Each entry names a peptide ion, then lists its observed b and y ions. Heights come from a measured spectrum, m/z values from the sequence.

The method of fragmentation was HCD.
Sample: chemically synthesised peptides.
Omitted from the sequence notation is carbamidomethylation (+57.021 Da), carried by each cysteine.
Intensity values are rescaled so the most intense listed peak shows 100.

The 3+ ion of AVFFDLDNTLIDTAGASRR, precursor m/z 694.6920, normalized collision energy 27
[809.413] 100.00 y15++
[882.947] 75.00 y16++
[956.482] 71.00 y17++
[695.358] 37.99 y13++
[751.900] 36.01 y14++
[171.113] 26.00 b2
[637.844] 17.00 y12++
[318.181] 16.00 b3
[718.395] 7.00 y7
[580.823] 3.00 y11++
[359.701] 2.00 y7++
[530.299] 2.00 y10++
[580.277] 2.00 b5
[175.119] 1.00 y1
[465.250] 1.00 b4

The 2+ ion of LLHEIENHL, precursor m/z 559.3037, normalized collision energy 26
[446.220] 100.00 y7++
[502.762] 22.00 y8++
[754.373] 20.00 y6
[891.432] 16.00 y7
[364.234] 15.00 b3
[493.756] 14.00 b8++
[625.330] 11.00 y5
[849.446] 8.00 b7
[493.277] 7.00 b4
[269.161] 5.00 y2
[512.246] 5.00 y4
[227.175] 4.00 b2
[383.204] 4.00 y3
[735.404] 4.00 b6
[606.361] 3.00 b5
[1004.516] 1.00 y8

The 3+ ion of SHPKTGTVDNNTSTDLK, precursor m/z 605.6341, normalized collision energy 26
[795.902] 100.00 y15++
[225.098] 62.01 b2
[778.353] 18.99 b15++
[260.197] 16.00 y2
[664.351] 8.00 y6
[563.304] 7.00 y5
[1007.464] 6.00 y9
[462.233] 5.00 b9++
[892.437] 5.00 y8
[404.719] 4.00 b8++
[576.276] 4.00 b11++
[147.113] 3.00 y1
[519.254] 3.00 b10++
[626.799] 3.00 b12++
[476.271] 2.00 y4
[808.431] 2.00 b8
[834.895] 2.00 b16++
[923.458] 2.00 b9
[504.236] 1.00 y9++
[747.376] 1.00 y14++
[1365.649] 1.00 y13

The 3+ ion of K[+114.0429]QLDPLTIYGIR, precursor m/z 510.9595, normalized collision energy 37
[508.288] 100.00 y4
[722.420] 83.98 y6
[599.315] 58.98 b4
[621.372] 46.00 y5
[345.224] 37.99 y3
[696.367] 22.00 b5
[175.119] 21.00 y1
[809.452] 15.00 b6
[484.288] 13.00 b3
[371.204] 11.00 b2
[910.499] 9.00 b7
[288.203] 4.00 y2
[835.504] 4.00 y7
[932.556] 4.00 y8
[254.648] 3.00 y4++
[455.753] 3.00 b7++
[348.687] 2.00 b5++

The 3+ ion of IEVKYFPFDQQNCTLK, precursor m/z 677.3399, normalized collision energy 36
[243.134] 100.00 b2
[635.318] 71.00 y5
[780.429] 62.01 b6
[147.113] 58.98 y1
[1006.462] 58.98 y8
[763.377] 42.99 y6
[521.275] 37.01 y4
[1250.583] 29.00 y10
[260.197] 27.00 y2
[891.435] 26.00 y7
[361.245] 21.00 y3
[633.361] 21.00 b5
[1153.531] 18.01 y9
[439.245] 16.00 b7++
[625.795] 7.00 y10++
[342.202] 5.00 b3

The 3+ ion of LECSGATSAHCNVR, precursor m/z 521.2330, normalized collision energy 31
[660.283] 100.00 y12++
[580.267] 62.99 y11++
[536.751] 37.01 y10++
[243.134] 32.01 b2
[685.320] 24.00 y5
[843.389] 23.00 y7
[944.437] 23.00 y8
[724.804] 22.00 y13++
[472.722] 17.00 y8++
[548.261] 16.00 y4
[508.241] 13.00 y9++
[756.357] 12.00 y6
[175.119] 10.00 y1
[1072.495] 9.00 y10
[403.165] 7.00 b3
[422.198] 7.00 y7++
[343.164] 6.00 y5++
[1015.474] 5.00 y9
[1159.527] 5.00 y11
[388.230] 4.00 y3

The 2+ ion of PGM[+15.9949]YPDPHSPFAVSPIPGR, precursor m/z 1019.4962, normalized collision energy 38
[1361.732] 100.00 y13
[1040.589] 87.99 y10
[302.117] 50.98 b3
[1127.621] 50.00 y11
[329.193] 32.01 y3
[626.362] 27.00 y6
[677.260] 20.00 b6
[155.081] 18.01 b2
[465.180] 14.00 b4
[539.330] 14.00 y5
[681.370] 14.00 y13++
[1264.680] 11.00 y12
[175.119] 10.00 y1
[725.430] 10.00 y7
[796.468] 10.00 y8
[787.410] 8.00 y15++
[1573.812] 8.00 y15
[943.536] 4.00 y9
[998.404] 3.00 b9
[232.140] 2.00 y2

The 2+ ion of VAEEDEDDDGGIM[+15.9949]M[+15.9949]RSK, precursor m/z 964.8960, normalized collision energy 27
[911.444] 100.00 y8
[1018.348] 68.02 b9
[903.321] 43.99 b8
[1026.471] 41.99 y9
[879.843] 39.99 y15++
[788.294] 35.01 b7
[815.322] 35.01 y14++
[693.287] 33.01 y12++
[750.801] 29.00 y13++
[1141.498] 29.00 y10
[544.225] 23.00 b5
[915.362] 23.00 y16++
[1256.525] 18.99 y11
[684.317] 18.01 y5
[673.268] 14.00 b6
[171.113] 11.00 b2
[891.843] 11.00 b16++
[300.155] 9.00 b3
[429.198] 9.00 b4
[537.281] 9.00 y4
[1385.567] 7.00 y12
[234.145] 3.00 y2
[390.246] 3.00 y3
[147.113] 2.00 y1

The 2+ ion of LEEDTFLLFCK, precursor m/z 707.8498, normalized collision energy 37
[307.143] 100.00 y2
[454.212] 79.98 y3
[243.134] 56.01 b2
[567.296] 32.01 y4
[147.113] 20.00 y1
[680.380] 18.99 y5
[1172.566] 15.00 y9
[827.448] 12.00 y6
[928.496] 12.00 y7
[1043.523] 9.00 y8
[735.320] 7.00 b6
[848.404] 7.00 b7

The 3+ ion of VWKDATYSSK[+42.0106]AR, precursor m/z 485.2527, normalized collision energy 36
[590.326] 100.00 y5
[503.294] 52.98 y4
[753.389] 27.00 y6
[1040.501] 23.00 y9
[416.262] 18.99 y3
[175.119] 16.00 y1
[246.156] 14.00 y2
[925.474] 10.00 y8
[854.437] 8.00 y7
[584.801] 6.00 y10++
[286.155] 5.00 b2
[701.362] 5.00 b6
[529.277] 4.00 b4
[600.314] 4.00 b5
[252.150] 2.00 y4++
[295.666] 2.00 y5++

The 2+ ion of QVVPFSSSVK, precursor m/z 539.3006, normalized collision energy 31
[751.398] 100.00 y7
[376.203] 50.00 y7++
[850.467] 34.01 y8
[228.134] 23.00 b2
[507.277] 11.00 y5
[654.346] 11.00 y6
[327.203] 8.00 b3
[147.113] 5.00 y1
[420.245] 3.00 y4
[333.213] 2.00 y3
[425.737] 2.00 y8++
[949.535] 2.00 y9
[246.181] 1.00 y2

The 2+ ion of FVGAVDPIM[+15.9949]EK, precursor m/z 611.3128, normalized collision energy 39
[633.328] 100.00 y5
[423.191] 50.00 y3
[304.166] 34.03 b3
[247.144] 32.98 b2
[975.482] 20.21 y9
[748.355] 14.89 y6
[147.113] 7.45 y1
[536.275] 7.45 y4
[847.423] 7.45 y7
[276.155] 6.38 y2
[375.203] 6.38 b4
[317.167] 3.19 y5++
[474.271] 3.19 b5
[918.460] 2.13 y8

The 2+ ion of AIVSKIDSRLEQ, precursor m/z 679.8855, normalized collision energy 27
[860.447] 100.00 y7
[587.825] 97.02 y10++
[1075.574] 74.02 y9
[747.363] 58.98 y6
[538.291] 54.00 y9++
[632.336] 48.00 y5
[185.128] 47.00 b2
[606.851] 41.99 b11++
[1174.643] 30.00 y10
[988.542] 29.00 y8
[284.197] 23.00 b3
[727.435] 21.00 b7
[371.229] 18.01 b4
[612.408] 17.00 b6
[494.775] 14.00 y8++
[147.076] 12.00 y1
[499.324] 11.00 b5
[644.367] 10.00 y11++
[1212.695] 9.00 b11
[970.568] 6.00 b9
[276.119] 4.00 y2
[545.304] 4.00 y4
[1083.652] 4.00 b10
[389.203] 3.00 y3
[485.788] 2.00 b9++
[542.330] 2.00 b10++